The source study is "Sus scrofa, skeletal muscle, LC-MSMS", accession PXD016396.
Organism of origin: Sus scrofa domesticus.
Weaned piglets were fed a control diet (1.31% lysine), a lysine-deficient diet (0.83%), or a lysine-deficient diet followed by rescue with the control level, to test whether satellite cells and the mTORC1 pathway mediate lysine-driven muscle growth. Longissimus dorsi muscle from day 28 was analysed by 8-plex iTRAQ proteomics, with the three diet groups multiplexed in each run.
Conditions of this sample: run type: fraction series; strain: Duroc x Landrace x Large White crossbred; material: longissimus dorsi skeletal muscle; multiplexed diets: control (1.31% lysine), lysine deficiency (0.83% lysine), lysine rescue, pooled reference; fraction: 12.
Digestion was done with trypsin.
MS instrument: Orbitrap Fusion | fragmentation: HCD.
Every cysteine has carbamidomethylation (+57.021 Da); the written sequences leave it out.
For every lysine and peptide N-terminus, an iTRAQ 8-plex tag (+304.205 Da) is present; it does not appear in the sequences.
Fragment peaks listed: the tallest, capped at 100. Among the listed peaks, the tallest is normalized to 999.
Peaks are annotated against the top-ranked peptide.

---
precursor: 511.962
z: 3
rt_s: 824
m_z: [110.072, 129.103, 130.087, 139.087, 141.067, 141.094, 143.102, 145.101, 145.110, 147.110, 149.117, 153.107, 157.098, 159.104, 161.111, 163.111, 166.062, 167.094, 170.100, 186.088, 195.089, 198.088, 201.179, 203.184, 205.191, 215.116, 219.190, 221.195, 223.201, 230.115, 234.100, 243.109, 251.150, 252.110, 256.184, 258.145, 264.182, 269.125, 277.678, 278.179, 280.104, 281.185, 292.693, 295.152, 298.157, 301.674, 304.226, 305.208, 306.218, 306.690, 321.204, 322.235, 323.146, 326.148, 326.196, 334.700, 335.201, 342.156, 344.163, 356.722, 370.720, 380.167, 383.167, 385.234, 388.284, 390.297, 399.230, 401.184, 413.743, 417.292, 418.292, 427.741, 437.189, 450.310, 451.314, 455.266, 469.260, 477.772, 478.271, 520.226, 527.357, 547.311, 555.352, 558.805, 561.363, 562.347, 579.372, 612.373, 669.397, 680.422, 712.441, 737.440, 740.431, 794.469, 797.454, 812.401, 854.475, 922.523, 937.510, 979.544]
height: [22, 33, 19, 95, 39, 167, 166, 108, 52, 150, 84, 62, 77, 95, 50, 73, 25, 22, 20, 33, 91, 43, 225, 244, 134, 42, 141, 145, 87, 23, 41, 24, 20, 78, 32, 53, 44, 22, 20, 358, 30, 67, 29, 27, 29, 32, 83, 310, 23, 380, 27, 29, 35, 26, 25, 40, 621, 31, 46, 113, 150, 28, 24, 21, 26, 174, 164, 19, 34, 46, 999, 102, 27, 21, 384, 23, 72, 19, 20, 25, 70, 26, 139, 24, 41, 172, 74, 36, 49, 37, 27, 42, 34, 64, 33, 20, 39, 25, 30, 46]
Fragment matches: 451.314 is y1 +K | 579.372 is y2 +Q | 680.422 is y3 +T | 737.440 is y4 +G | 794.469 is y5 +G | 922.523 is y7 +GA | 979.544 is y8 +G | 558.805 is y9++ +H | 418.292 is b1 +I | 555.352 is b2 +H | 278.179 is b2++ | 612.373 is b3 +G | 306.690 is b3++ | 669.397 is b4 +G | 335.201 is b4++ | 740.431 is b5 +A | 370.720 is b5++ | 797.454 is b6 +G | 399.230 is b6++ | 854.475 is b7 +G | 427.741 is b7++ | 478.271 is b8++ +T | 561.363 is y2-H2O | 562.347 is y2-NH3 | 326.196 is b4-H2O++ | 937.510 is b8-H2O | 469.260 is b8-H2O++ | 390.297 is a1 | 527.357 is a2 | 712.441 is a5 | 186.088 is int GGA | 230.115 is int TQ | 243.109 is int GGAG | 252.110 is int HGG | 323.146 is int HGGA | 110.072 is Imm-H
Sequence: IHGGAGGTQK, probability 90%
Formula: C52[13C]14H112N20[15N]2O19
Explained intensity: 54%
Backbone bonds with an ion: 9 of 9
Neutral mass: 1532.864 Da